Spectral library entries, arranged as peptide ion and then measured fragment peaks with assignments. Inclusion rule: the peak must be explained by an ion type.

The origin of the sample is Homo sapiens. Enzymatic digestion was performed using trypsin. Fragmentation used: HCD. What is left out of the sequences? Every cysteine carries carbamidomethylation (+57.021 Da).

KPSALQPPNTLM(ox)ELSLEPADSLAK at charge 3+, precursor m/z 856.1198
BEGIN PEAKS
	129.102: 57 "y1-H2O"
	218.149: 45 "y2"
	226.154: 23 "b2"
	256.128: 48 "internal PSA"
	277.085: 84 "internal M(ox)E"
	284.123: 60 "internal PAD"
	309.155: 45 "internal PPN"
	369.212: 63 "internal PSAL"
	390.167: 80 "internal LM(ox)E"
	410.201: 40 "internal PPNT"
	418.266: 123 "y4"
	484.237: 26 "internal PADSL"
	497.267: 81 "internal PSALQ"
	497.304: 54 "b5"
	508.779: 48 "b10-H2O++"
	509.274: 58 "b10-NH3++"
	517.781: 80 "b10++"
	523.285: 44 "internal PPNTL"
	533.287: 60 "y5"
	555.279: 24 "internal PADSLA"
	574.325: 69 "b11++"
	607.348: 52 "b6-H2O"
	608.340: 134 "b6-NH3"
	625.366: 727 "b6"
	639.330: 46 "b12-NH3++"
	647.846: 130 "b12++"
	670.326: 76 "internal PPNTLM(ox)"
	701.381: 1000 "y7"
	703.849: 25 "b13-NH3++"
	712.366: 179 "b13++"
	759.895: 43 "b14-H2O++"
	768.909: 95 "b14++"
	803.423: 43 "b15-H2O++"
	803.914: 53 "b15-NH3++"
	812.417: 198 "b15++"
	830.424: 433 "y8"
	859.951: 50 "b16-H2O++"
	933.496: 58 "b17++"
	939.492: 51 "y18-CH4SO++"
	939.994: 69 "y18-CH4SO++ isotope"
	943.508: 308 "y9"
	962.489: 49 "y18-H2O++"
	971.492: 201 "y18++"
	971.995: 303 "y18++ isotope"
	1030.539: 684 "y10"
	1034.561: 68 "b10"
	1143.624: 166 "y11"
	1147.646: 212 "b11"
	1272.664: 119 "y12"
	1294.676: 25 "b12"
	1419.694: 112 "y13"
END PEAKS
Reliability: 99%

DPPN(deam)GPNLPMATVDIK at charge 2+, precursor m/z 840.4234
BEGIN PEAKS
	129.103: 74 "y1-H2O"
	130.087: 69 "y1-NH3"
	147.113: 172 "y1"
	185.093: 729 "a2"
	212.103: 57 "internal PN"
	213.088: 476 "b2"
	260.198: 429 "y2"
	269.125: 53 "internal GPN"
	270.109: 58 "internal PN(deam)G"
	292.130: 120 "b3-H2O"
	310.141: 227 "b3"
	367.162: 25 "internal PPN(deam)G"
	375.224: 223 "y3"
	401.187: 27 "internal PMAT"
	425.169: 105 "b4"
	464.182: 51 "b5-H2O"
	474.294: 83 "y4"
	481.207: 59 "internal PN(deam)GPN"
	482.190: 158 "b5"
	575.343: 124 "y5"
	594.289: 151 "internal PN(deam)GPNL"
	615.282: 179 "internal PMATVD"
	646.377: 105 "y6"
	675.274: 41 "b7-H2O"
	725.373: 64 "y14-H2O++"
	725.878: 76 "y14-NH3++"
	734.381: 660 "y14++"
	773.905: 92 "y15-H2O++"
	777.414: 30 "y7"
	782.909: 553 "y15++"
	788.360: 64 "b8-H2O"
	806.369: 383 "b8"
	831.416: 64 "p-H2O++"
	831.917: 173 "p-NH3++"
	874.472: 1000 "y8"
	987.559: 147 "y9"
	1101.615: 30 "y10"
	1105.507: 26 "b11"
	1198.657: 322 "y11"
	1255.673: 326 "y12"
	1305.624: 125 "b13"
	1370.704: 161 "y13"
	1420.641: 28 "b14"
	1449.736: 52 "y14-H2O"
	1450.740: 62 "y14-NH3"
	1467.760: 502 "y14"
END PEAKS
Reliability: 99%

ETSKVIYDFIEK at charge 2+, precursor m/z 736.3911
BEGIN PEAKS
	120.081: 141 "imm. F"
	129.103: 720 "y1-H2O"
	136.076: 91 "imm. Y"
	147.113: 115 "y1"
	213.088: 144 "b2-H2O"
	216.135: 435 "internal SK"
	258.145: 242 "y2-H2O"
	276.157: 178 "y2"
	392.182: 204 "internal IYD"
	527.280: 344 "b5-H2O"
	536.307: 215 "y4"
	545.296: 137 "b5"
	651.338: 186 "y5"
	727.386: 1000 "p-H2O++"
	814.403: 631 "y6"
	927.486: 742 "y7"
	1026.549: 421 "y8"
END PEAKS
Reliability: 99%

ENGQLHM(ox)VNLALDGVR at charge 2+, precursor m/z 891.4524
BEGIN PEAKS
	110.072: 111 "imm. H"
	158.092: 44 "y1-NH3"
	175.119: 188 "y1"
	186.087: 48 "internal GQ"
	223.155: 29 "internal LH-CO"
	226.082: 56 "b2-H2O"
	251.150: 68 "internal LH"
	283.103: 154 "b3-H2O"
	300.130: 94 "internal NGQ"
	331.208: 1000 "y3"
	411.161: 135 "b4-H2O"
	412.149: 31 "b4-NH3"
	446.236: 80 "y4"
	524.244: 66 "b5-H2O"
	525.233: 44 "b5-NH3"
	559.320: 97 "y5"
	588.828: 147 "y11-CH4SO++"
	620.827: 85 "y11++"
	630.357: 168 "y6"
	651.322: 62 "a6"
	661.304: 141 "b6-H2O"
	679.315: 113 "b6"
	743.440: 94 "y7"
	762.351: 53 "b7-CH4SO"
	826.349: 32 "b7"
	857.483: 274 "y8"
	859.453: 217 "p-CH4SO++"
	882.447: 87 "p-H2O++"
	882.946: 124 "p-NH3++"
	956.551: 327 "y9"
	1039.589: 509 "y10-CH4SO"
	1103.588: 110 "y10"
	1176.648: 326 "y11-CH4SO"
	1240.645: 92 "y11"
	1289.733: 73 "y12-CH4SO"
END PEAKS
Reliability: 99%